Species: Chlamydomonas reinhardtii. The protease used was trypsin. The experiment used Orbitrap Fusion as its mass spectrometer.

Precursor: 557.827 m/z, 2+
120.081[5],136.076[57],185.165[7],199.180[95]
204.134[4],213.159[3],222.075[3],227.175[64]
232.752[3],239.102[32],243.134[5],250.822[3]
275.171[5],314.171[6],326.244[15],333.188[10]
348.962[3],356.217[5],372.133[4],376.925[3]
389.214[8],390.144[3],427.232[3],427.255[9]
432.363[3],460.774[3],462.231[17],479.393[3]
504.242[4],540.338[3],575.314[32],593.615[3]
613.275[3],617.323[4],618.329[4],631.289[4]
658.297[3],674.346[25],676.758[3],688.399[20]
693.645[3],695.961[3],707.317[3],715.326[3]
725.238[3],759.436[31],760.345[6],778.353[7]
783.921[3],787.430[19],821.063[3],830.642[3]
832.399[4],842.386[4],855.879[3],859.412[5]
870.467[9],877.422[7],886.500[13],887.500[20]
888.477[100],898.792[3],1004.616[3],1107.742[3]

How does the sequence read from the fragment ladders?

Precursor neutral mass is 1113.639 Da (m/z 557.827, charge state 2+).

Here is the y series, read from the C-terminus and starting from water plus a proton (19.018):
y? 333.188: +314.170 = perhaps K + W (order unknown)
y? 462.231: +129.043 = E
y? 575.314: +113.083 = L/I
y? 688.399: +113.085 = L/I
y? 759.436: +71.037 = A
y? 888.477: +129.041 = E
Beyond the last y ion, up to the whole peptide (MH+): 226.17 = possibly L/I + L/I

b ladder as read from the N-terminus, with a proton (1.007) as the base:
b2 227.175: +226.168 = possibly L/I + L/I
b3 356.217: +129.042 = E
b4 427.255: +71.038 = A
b5 540.338: +113.083 = L/I

Result: [226.168 Da]EALLE[314.170 Da], incomplete where a mass is shown. Read L as L or I.

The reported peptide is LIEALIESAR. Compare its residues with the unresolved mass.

- LI: calculated 226.168, observed 226.168
- SAR: calculated 314.170, observed 314.170
The peptide's calculated mass is 1113.639 Da.

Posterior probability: 99%
Annotation: 888.477 y8+ | 199.180 a2+ | 227.175 b2+ | 575.314 y5+ | 759.436 y7+ | 688.399 y6+ | 462.231 y4+ | 333.188 y3+ | 427.255 b4+ | 870.467 y8-H2O+ | 314.171 internal IEA | 356.217 b3+ | 243.134 internal IE | 540.338 b5+